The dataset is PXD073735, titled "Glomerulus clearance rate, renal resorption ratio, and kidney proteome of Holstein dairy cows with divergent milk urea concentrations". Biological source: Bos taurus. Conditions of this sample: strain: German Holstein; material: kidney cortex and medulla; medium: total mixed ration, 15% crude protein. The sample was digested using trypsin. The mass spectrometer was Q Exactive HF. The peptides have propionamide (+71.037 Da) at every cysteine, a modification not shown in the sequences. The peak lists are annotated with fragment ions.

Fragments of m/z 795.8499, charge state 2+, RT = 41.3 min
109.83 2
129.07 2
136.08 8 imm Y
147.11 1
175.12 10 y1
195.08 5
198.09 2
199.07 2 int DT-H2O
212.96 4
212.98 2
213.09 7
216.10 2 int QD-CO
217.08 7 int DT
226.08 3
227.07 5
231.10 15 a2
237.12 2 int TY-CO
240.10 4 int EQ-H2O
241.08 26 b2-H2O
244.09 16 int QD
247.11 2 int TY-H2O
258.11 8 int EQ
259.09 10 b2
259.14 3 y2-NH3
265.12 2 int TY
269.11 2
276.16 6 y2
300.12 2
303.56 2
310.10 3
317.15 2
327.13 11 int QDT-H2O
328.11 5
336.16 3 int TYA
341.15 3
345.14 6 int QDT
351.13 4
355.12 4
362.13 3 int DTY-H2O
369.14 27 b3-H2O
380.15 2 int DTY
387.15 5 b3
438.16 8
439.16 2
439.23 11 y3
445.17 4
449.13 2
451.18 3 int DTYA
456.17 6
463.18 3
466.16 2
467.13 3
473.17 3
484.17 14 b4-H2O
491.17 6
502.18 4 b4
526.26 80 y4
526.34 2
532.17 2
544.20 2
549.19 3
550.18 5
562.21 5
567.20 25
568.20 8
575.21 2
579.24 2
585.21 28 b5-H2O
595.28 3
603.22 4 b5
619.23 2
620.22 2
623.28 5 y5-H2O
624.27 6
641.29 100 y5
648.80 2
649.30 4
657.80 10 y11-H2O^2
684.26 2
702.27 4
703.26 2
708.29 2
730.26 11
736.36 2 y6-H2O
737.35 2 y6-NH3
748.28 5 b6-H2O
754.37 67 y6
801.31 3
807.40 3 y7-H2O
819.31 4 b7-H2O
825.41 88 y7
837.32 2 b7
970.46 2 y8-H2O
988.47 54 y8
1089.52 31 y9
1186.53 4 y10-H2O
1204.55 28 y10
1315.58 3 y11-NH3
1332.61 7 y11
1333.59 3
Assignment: EEQDTYALN(+0.98)SYTR 99%
Mods: deamidation on N9
Monoisotopic mass: 1589.6845 Da
Precursor error: +0.4 ppm
Backbone bonds with an ion: 11 of 12
Protein match: Acetyl-CoA acetyltransferase, mitochondrial (ACAT1, Q29RZ0)
Position in protein: 204-216
Taxon: Bos taurus
Stretches of unproven order: none